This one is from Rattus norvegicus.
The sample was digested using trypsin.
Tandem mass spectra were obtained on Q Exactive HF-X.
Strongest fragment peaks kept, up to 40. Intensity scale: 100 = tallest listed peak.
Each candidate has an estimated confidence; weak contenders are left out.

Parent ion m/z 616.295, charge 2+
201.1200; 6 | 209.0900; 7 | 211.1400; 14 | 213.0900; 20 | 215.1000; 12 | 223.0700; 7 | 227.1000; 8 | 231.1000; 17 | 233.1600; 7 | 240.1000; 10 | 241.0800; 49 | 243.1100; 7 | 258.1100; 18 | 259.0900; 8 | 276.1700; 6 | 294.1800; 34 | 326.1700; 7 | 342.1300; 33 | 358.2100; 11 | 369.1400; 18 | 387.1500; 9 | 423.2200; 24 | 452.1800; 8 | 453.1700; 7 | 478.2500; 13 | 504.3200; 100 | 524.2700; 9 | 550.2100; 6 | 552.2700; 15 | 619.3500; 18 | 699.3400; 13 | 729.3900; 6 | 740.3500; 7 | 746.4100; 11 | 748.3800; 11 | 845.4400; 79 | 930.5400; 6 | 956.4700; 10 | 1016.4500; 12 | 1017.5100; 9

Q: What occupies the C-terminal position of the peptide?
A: K = lysine.

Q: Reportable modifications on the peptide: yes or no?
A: The answer is no.

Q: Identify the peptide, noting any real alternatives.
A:
1. EEQPEDPLFK (confidence 0.99)

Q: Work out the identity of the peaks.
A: 504.3200 = y4 | 845.4400 = y7 | 241.0800 = b2-H2O | 294.1800 = y2 | 342.1300 = int. PED | 423.2200 = y7++ | 369.1400 = b3-H2O | 619.3500 = y5 | 258.1100 = int. EQ | 231.1000 = a2 | 478.2500 = y8-H2O++ | 748.3800 = y6 | 358.2100 = int. PLF | 956.4700 = y8-NH3 | 387.1500 = b3 | 259.0900 = b2 | 227.1000 = int. PE | 326.1700 = int. DPL | 209.0900 = int. PE-H2O | 276.1700 = y2-H2O

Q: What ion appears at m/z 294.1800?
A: The signal at m/z 294.1800 corresponds to y2, namely the last 2 residues (FK), charge 1+.

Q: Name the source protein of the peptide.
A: Dehydrogenase/reductase SDR family member 1 (Dhrs1, F7F1T8), residues 208 to 217.